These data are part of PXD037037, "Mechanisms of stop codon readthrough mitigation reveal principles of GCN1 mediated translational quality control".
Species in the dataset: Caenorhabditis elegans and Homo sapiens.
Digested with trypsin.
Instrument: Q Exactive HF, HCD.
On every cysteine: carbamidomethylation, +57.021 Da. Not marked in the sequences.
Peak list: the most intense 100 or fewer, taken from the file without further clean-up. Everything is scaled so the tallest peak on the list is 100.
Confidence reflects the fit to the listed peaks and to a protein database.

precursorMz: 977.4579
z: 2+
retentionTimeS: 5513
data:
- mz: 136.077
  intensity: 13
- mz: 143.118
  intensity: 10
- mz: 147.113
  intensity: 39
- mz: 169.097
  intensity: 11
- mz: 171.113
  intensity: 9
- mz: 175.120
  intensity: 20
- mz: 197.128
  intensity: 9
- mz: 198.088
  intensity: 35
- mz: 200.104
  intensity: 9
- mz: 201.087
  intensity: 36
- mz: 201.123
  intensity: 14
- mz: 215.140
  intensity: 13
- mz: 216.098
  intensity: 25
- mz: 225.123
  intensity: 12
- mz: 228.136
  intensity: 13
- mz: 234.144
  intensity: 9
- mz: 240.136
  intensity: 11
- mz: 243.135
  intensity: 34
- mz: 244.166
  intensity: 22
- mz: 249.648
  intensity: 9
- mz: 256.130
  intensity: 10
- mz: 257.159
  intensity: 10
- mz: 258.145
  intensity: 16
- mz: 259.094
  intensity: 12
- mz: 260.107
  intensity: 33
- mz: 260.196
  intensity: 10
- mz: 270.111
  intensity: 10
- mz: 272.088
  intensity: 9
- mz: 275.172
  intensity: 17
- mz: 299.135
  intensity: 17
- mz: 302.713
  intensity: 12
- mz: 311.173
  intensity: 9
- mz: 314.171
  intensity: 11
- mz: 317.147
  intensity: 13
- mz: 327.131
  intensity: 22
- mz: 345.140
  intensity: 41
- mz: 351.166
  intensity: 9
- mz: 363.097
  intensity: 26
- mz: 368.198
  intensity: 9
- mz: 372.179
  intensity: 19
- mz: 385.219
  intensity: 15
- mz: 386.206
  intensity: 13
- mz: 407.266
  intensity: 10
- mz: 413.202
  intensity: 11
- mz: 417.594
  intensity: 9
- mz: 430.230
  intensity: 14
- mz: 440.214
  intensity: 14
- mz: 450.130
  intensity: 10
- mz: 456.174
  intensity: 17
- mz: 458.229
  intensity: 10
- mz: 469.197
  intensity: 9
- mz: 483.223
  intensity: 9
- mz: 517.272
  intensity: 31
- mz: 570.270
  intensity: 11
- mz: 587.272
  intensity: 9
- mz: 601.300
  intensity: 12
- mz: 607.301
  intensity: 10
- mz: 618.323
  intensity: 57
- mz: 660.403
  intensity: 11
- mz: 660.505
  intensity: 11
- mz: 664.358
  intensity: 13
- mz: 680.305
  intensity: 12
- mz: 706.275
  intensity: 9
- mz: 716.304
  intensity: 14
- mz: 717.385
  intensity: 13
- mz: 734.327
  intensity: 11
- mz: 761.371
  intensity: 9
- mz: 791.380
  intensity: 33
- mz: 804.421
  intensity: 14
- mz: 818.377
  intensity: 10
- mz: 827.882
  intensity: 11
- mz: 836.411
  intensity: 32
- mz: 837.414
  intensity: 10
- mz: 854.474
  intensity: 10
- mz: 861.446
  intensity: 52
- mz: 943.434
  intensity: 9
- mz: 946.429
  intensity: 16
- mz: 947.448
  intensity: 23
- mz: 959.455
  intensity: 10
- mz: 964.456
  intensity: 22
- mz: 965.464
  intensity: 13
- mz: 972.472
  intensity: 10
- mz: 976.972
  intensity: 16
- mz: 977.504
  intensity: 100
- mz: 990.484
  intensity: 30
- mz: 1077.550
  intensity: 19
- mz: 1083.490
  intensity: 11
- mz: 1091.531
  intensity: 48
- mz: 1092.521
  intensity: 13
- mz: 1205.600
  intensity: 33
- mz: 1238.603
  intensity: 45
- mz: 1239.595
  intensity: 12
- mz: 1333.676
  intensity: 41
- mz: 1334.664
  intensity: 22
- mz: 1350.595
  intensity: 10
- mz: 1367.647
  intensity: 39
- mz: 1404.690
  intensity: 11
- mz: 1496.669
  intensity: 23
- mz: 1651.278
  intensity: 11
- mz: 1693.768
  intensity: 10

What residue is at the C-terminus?
Residue: lysine (K).

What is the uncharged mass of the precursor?
Applying (m/z − 1.00728) × 2 yields 1952.901 Da.

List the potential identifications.
GSAELEEFTEGSVTNQQK, probability 99%

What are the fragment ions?
y1 147.11; y2 275.17; y4 517.27; y5 618.32; y6 717.39; y7 804.42; y8 861.45; y9 990.48; y10 1091.53; y11 1238.60; y12 1367.65; y13 1496.67; b3 216.10; b4 345.14; b5 458.23; b6 587.27; b7 716.30; y2-H2O 257.16; y2-NH3 258.15; y3-H2O 385.22; y3-NH3 386.21; y5-NH3 601.30; y9-H2O 972.47; b3-H2O 198.09; b4-H2O 327.13; b5-H2O 440.21; b9-H2O 946.43; a4 317.15; a5 430.23; internal-AEL 314.17; internal-ELE 372.18

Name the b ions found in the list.
b3, b4, b5, b6 and b7.